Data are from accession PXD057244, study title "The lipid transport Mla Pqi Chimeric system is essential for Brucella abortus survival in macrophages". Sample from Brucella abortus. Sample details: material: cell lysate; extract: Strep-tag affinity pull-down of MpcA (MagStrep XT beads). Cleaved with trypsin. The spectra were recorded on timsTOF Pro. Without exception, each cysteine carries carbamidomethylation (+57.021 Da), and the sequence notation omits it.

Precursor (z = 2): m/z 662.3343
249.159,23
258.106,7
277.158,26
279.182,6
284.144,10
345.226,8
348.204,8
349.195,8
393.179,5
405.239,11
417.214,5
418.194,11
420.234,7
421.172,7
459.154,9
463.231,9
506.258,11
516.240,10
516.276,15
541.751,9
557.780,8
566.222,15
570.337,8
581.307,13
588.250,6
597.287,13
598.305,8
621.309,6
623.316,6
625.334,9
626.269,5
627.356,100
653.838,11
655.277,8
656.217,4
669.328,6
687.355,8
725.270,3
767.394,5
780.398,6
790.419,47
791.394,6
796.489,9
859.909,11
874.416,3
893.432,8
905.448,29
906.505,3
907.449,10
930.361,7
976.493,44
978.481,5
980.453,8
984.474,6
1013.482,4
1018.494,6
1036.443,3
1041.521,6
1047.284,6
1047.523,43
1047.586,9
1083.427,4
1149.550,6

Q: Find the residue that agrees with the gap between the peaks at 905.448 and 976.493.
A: It works out to 71.045, which fits alanine (A) (residue mass 71.037).

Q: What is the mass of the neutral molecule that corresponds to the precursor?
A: The m/z less the proton mass (1.00728), all multiplied by 2, is 1322.654 Da.

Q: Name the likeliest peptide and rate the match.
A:
1) YLAADYGPQGIR (prob. 90%)

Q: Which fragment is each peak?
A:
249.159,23 [a(2)]
258.106,7 [?]
277.158,26 [b(2)]
279.182,6 [?]
284.144,10 [?]
345.226,8 [y(3)]
348.204,8 [?]
349.195,8 [?]
393.179,5 [?]
405.239,11 [?]
417.214,5 [?]
418.194,11 [?]
420.234,7 [?]
421.172,7 [int AADY]
459.154,9 [?]
463.231,9 [?]
506.258,11 [?]
516.240,10 [b(5)-H2O]
516.276,15 [?]
541.751,9 [?]
557.780,8 [?]
566.222,15 [?]
570.337,8 [y(5)]
581.307,13 [?]
588.250,6 [?]
597.287,13 [?]
598.305,8 [?]
621.309,6 [?]
623.316,6 [?]
625.334,9 [?]
626.269,5 [?]
627.356,100 [y(6)]
653.838,11 [?]
655.277,8 [?]
656.217,4 [?]
669.328,6 [?]
687.355,8 [?]
725.270,3 [?]
767.394,5 [?]
780.398,6 [?]
790.419,47 [y(7)]
791.394,6 [?]
796.489,9 [?]
859.909,11 [?]
874.416,3 [?]
893.432,8 [?]
905.448,29 [y(8)]
906.505,3 [?]
907.449,10 [?]
930.361,7 [?]
976.493,44 [y(9)]
978.481,5 [?]
980.453,8 [?]
984.474,6 [?]
1013.482,4 [?]
1018.494,6 [?]
1036.443,3 [?]
1041.521,6 [?]
1047.284,6 [?]
1047.523,43 [y(10)]
1047.586,9 [?]
1083.427,4 [?]
1149.550,6 [b(11)]

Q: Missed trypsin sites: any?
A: Count: 0.